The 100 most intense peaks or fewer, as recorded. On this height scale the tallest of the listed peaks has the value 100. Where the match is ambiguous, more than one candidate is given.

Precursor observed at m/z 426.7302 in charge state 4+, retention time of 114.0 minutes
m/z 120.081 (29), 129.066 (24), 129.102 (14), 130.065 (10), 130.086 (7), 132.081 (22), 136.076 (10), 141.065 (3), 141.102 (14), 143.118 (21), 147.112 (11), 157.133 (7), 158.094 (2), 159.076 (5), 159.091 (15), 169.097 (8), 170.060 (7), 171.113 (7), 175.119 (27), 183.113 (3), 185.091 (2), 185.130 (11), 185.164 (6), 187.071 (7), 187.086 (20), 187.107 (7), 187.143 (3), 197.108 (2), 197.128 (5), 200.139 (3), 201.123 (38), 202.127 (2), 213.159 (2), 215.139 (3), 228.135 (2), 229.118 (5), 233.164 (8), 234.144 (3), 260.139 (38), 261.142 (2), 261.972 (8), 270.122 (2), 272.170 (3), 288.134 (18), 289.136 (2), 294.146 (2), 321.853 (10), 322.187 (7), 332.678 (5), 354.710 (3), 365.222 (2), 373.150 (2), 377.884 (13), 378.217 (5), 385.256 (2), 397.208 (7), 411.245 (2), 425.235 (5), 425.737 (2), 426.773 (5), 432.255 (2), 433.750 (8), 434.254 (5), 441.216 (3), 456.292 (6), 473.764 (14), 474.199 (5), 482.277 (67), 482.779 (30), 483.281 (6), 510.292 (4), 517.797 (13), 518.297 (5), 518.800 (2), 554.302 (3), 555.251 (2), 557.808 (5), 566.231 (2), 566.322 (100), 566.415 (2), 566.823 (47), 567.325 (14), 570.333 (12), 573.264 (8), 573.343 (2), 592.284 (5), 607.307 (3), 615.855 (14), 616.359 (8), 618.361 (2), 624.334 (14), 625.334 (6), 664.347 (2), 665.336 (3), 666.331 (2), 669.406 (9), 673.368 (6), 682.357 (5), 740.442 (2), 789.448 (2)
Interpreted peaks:
internal PA-CO 141.10
y1-NH3 158.09
internal AD-CO 159.08
imm(W) 159.09
internal PA 169.10
y1 175.12
internal IV-CO 185.16
internal AD 187.07
internal VP 197.13
internal IV 213.16
a2 260.14
a2 13C 261.14
b2-H2O 270.12
b2 288.13
b2 13C 289.14
y8+++ 321.85
y8+++ 13C 322.19
y6++ 365.22
internal WAD 373.15
y10+++ 377.88
y10+++ 13C 378.22
y7++ 433.75
y7++ 13C 434.25
y8-NH3++ 473.76
b4 474.20
y8++ 482.28
y8++ 13C 482.78
y8++ 13C2 483.28
y9++ 517.80
y9++ 13C 518.30
y9++ 13C2 518.80
b5-H2O 555.25
y10-NH3++ 557.81
y10++ 566.32
y10++ 13C 566.82
y10++ 13C2 567.33
b5 573.26
y11++ 615.86
y11++ 13C 616.36
y12++ 673.37
Candidates:
#1 TWADVPAPHRGEIVR | 0.99
Molecular formula: C76H118N24O21; Mass error: +0.8 ppm; Matched intensity: 57%; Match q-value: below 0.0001; Protein match: aldehyde dehydrogenase (NAD(+)) (TRIADDRAFT_35608, B3RRD4); Residues: 70-84; Residues whose order the peaks leave open: T1-W2, R10-V14

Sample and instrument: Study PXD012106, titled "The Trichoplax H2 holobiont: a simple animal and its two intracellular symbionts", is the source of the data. organism=Trichoplax sp. H2. Recorded for this sample: material: whole animals. Proteolytic enzyme: trypsin. Instrument = Q Exactive; fragmentation = HCD.